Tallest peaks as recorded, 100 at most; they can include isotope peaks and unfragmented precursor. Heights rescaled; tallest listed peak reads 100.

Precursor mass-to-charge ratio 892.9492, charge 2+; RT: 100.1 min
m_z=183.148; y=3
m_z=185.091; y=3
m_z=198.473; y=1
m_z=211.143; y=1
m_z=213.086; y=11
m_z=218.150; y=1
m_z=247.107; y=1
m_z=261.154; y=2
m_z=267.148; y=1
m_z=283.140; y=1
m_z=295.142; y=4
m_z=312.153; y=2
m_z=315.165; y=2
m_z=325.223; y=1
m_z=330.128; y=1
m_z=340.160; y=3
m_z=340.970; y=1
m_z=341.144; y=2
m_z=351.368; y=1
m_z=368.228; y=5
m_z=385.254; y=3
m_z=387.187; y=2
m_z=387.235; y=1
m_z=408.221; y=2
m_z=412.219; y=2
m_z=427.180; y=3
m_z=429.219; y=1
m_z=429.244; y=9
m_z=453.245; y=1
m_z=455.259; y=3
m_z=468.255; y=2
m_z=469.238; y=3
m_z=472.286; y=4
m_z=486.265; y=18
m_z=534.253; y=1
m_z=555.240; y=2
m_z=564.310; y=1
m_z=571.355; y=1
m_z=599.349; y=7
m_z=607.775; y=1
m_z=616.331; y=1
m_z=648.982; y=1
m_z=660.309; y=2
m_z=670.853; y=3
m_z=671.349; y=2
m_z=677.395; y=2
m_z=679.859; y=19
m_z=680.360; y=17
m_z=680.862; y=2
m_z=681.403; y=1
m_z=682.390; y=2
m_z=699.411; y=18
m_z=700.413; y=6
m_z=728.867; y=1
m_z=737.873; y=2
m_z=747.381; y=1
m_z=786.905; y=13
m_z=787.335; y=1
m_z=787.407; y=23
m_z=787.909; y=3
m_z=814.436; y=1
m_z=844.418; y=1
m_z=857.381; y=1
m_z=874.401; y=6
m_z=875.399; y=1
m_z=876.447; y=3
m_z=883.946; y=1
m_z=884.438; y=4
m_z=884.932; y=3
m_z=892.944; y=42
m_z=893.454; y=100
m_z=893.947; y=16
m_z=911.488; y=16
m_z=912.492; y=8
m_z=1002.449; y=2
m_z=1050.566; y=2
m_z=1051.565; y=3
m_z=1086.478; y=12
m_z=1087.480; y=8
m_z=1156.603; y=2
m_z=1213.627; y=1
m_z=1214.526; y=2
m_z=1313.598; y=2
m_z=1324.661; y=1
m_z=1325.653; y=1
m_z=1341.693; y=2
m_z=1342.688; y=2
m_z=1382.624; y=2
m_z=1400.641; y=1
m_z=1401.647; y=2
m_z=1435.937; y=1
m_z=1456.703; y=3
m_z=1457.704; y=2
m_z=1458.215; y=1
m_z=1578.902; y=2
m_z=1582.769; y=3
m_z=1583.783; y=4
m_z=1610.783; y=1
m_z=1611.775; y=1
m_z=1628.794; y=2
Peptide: PDVDQYRPDQVSPIR
How sure: very strong
Formula: C77H121N23O26
Precursor mass error: -0.8 ppm
Cleavages seen: 12 of 14
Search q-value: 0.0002
Source protein: Zeta-carotene desaturase (CT1414, Q8KCK1)
Location: 402-416
Measured neutral mass: 1783.884 Da
Cleavage: one end was not made by the enzyme
Stretches of unproven order: Y6-R7, P13-I14
Assignments: 183.148: internal PI-CO | 185.091: a2 | 211.143: internal PI | 213.086: b2 | 312.153: b3 | 315.165: internal QVS | 330.128: internal DVD | 341.144: internal PDQ | 368.228: y3-NH3 | 385.254: y3 | 412.219: internal QVSP | 427.180: b4 | 455.259: y4-NH3 | 472.286: y4 | 555.240: b5 | 571.355: y5 | 607.775: b10++ | 670.853: y11-H2O++ | 671.349: y11-H2O++ iso1 | 679.859: y11++ | 680.360: y11++ iso1 | 680.862: y11++ iso2 | 681.403: y6-H2O | 682.390: y6-NH3 | 699.411: y6 | 700.413: y6 iso1 | 786.905: y13++ | 787.407: y13++ iso1 | 787.909: y13++ iso2 | 814.436: y7 | 844.418: y14++ | 857.381: b7-NH3 | 874.401: b7 | 875.399: b7 iso1 | 883.946: p-H2O++ | 884.438: p-NH3++ | 884.932: p-NH3++ iso1 | 892.944: p++ | 911.488: y8 | 912.492: y8 iso1 | 1050.566: y9-NH3 | 1086.478: b9 | 1087.480: b9 iso1 | 1213.627: y10-NH3 | 1214.526: b10 | 1313.598: b11 | 1341.693: y11-NH3 | 1342.688: y11-NH3 iso1 | 1382.624: b12-H2O | 1400.641: b12 | 1401.647: b12 iso1 | 1456.703: y12-NH3 | 1457.704: y12-NH3 iso1 | 1582.769: a14 | 1583.783: a14 iso1 | 1610.783: b14 | 1611.775: b14 iso1

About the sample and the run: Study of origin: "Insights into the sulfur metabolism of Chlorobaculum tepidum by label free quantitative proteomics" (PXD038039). Sample species: Chlorobaculum tepidum TLS. Conditions of this sample: material: whole cell lysate; time: 20 hours post incubation. Proteins were proteolysed with trypsin. Fragmentation mode: HCD.